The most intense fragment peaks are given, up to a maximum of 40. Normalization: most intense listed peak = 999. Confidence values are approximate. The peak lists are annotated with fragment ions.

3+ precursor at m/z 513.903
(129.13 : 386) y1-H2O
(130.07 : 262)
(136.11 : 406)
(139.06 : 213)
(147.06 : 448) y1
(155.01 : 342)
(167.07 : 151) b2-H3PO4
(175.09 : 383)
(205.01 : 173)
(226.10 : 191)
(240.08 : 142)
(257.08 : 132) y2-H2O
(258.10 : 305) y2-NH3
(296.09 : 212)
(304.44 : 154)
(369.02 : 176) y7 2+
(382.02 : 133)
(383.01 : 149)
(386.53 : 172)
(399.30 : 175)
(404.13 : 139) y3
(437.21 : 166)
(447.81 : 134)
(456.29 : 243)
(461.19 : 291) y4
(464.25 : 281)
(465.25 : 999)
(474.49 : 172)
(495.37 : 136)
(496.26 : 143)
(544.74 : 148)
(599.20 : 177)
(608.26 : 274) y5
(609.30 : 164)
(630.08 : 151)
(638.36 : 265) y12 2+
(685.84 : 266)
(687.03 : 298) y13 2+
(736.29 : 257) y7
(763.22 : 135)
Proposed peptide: S[+79.9663]PGRPTQGAFGEQK - good
Modifications: phosphorylation on S1
Intensity explained: 33%
Bonds covered: 7 of 13
Order taken from the database: G3-Q7, G8-A9, E12-Q13

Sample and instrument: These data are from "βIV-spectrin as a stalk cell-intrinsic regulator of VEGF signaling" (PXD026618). This one is from Mus musculus. Sample details: material: endothelial cells; extract: phosphopeptide enrichment, TiO2. The data come from Orbitrap Fusion Lumos. Fragment m/z values are accurate only to about 0.5.